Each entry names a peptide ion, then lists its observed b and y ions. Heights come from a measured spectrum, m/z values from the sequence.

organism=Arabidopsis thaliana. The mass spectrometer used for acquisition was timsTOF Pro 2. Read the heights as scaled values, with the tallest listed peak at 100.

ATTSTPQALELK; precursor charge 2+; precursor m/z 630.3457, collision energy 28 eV
389.239	47	y3
573.361	100	y5
701.419	29	y6
758.368	35	b8
798.472	96	y7
899.520	31	y8
986.552	96	y9
1000.495	37	b10
1087.599	45	y10
1113.579	47	b11

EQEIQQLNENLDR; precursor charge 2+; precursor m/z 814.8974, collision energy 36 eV
290.146	82	y2
387.151	100	b3
517.273	67	y4
628.294	66	b5
646.315	59	y5
756.352	23	b6
760.358	46	y6
873.442	50	y7
983.479	74	b8
1001.501	54	y8
1129.560	46	y9
1242.644	46	y10

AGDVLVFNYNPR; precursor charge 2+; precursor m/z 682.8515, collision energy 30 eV
343.161	88	b4
456.245	55	b5
549.278	80	y4
555.314	100	b6
663.321	76	y5
810.389	78	y6
909.458	40	y7
1022.542	17	y8

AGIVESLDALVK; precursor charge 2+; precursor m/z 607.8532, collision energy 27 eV
658.413	54	y6
745.445	100	y7
874.488	88	y8
973.556	73	y9
1086.641	58	y10

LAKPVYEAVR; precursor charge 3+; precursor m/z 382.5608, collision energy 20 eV
345.224	67	y3
368.703	4	y6²⁺
417.229	100	y7²⁺
474.267	69	y4
516.795	59	y9²⁺
637.330	19	y5
672.408	66	b6
736.399	24	y6
833.452	51	y7

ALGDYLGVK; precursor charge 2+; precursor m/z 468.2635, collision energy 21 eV
242.150	33	b3
303.203	81	y3
416.287	67	y4
579.350	58	y5
694.377	54	y6
751.398	100	y7
864.483	43	y8

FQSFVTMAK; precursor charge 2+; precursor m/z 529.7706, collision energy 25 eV
349.190	100	y3
450.238	66	y4
549.307	39	y5
696.375	49	y6
783.407	84	y7
841.391	61	b7

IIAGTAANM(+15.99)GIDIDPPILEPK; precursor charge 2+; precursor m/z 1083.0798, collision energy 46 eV
527.319	100	b6
598.356	98	b7
793.482	50	y7
859.434	40	b9
908.509	75	y8
1029.540	43	b11
1136.620	40	y10
1144.567	32	b12
1257.651	27	b13
1306.725	64	y12